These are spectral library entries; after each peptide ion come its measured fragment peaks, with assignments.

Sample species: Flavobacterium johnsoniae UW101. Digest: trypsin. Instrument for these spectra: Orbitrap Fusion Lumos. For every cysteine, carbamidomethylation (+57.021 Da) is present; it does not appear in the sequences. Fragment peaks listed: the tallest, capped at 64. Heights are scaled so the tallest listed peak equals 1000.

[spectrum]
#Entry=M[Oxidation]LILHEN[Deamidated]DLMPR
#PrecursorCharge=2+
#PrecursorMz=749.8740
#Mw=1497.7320
Product m/z, relative abundance, Annotation
129.102, 237, 
132.841, 86, 
147.112, 123, 
169.133, 153, 
171.049, 96, 
175.119, 116, y1
178.208, 182, 
197.128, 117, b2-CH4SO
217.133, 256, 
218.112, 111, 
221.763, 122, 
233.131, 464, a2
234.123, 135, 
241.357, 109, 
246.156, 229, 
255.144, 159, y2-NH3
258.719, 106, 
261.126, 595, b2
262.118, 158, 
272.171, 261, y2
301.247, 120, 
310.212, 146, b3-CH4SO
329.945, 151, 
346.214, 139, a3
374.210, 610, b3
423.898, 142, 
451.336, 126, 
498.177, 134, 
506.729, 493, y8²⁺
516.296, 638, y4
563.276, 207, y9²⁺
603.332, 139, 
631.323, 476, y5
717.875, 476, parent-CH4SO²⁺
746.349, 523, y6
753.871, 145, 
837.908, 212, 
872.149, 138, 
875.394, 653, y7
903.463, 152, 
904.466, 157, 
1012.450, 1000, y8
1067.532, 237, 
1092.587, 137, 
1125.535, 702, y9
1238.621, 309, y10
1280.560, 136, 
1311.656, 282, 
Estimated probability: 99%

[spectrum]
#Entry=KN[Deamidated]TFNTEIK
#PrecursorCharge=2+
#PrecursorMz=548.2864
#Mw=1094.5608
Product m/z, relative abundance, Annotation
120.080, 56, immonium F
129.101, 1000, y1-H2O
130.085, 252, y1-NH3
136.075, 35, 
147.112, 487, y1
185.165, 28, 
198.122, 36, 
200.139, 25, 
209.091, 98, 
216.097, 65, int. NT
226.118, 200, b2-H2O
227.102, 76, b2-NH3
242.186, 52, y2-H2O
244.128, 270, b2
249.123, 26, int. TF
260.196, 418, y2
262.118, 24, int. FN
272.170, 44, 
345.140, 34, int. NTE
363.165, 36, int. TFN
371.228, 78, y3-H2O
389.238, 64, y3
478.193, 31, int. N[Deamidated]TFN
490.286, 127, y4
492.209, 33, int. FNTE
492.247, 31, b4
530.768, 47, 
539.282, 79, parent-H2O²⁺
539.775, 206, parent-NH3²⁺
561.232, 29, 
575.246, 53, 
579.239, 23, 
589.260, 25, b5-NH3
593.255, 47, 
604.328, 111, y5
606.286, 46, b5
673.249, 35, 
689.323, 51, b6-H2O
690.271, 61, 
691.258, 68, 
707.334, 67, b6
708.281, 71, 
715.239, 27, 
751.396, 214, y6
792.354, 25, 
801.340, 59, 
804.346, 47, 
818.370, 93, b7-H2O
819.353, 149, b7-NH3
821.368, 33, 
821.506, 24, 
828.325, 43, 
834.434, 31, y7-H2O
836.377, 330, b7
849.692, 24, 
852.444, 745, y7
904.440, 48, 
921.463, 99, a8
931.449, 45, b8-H2O
932.435, 69, b8-NH3
949.461, 192, b8
966.490, 24, 
967.470, 959, y8
968.359, 30, 
Estimated probability: 99%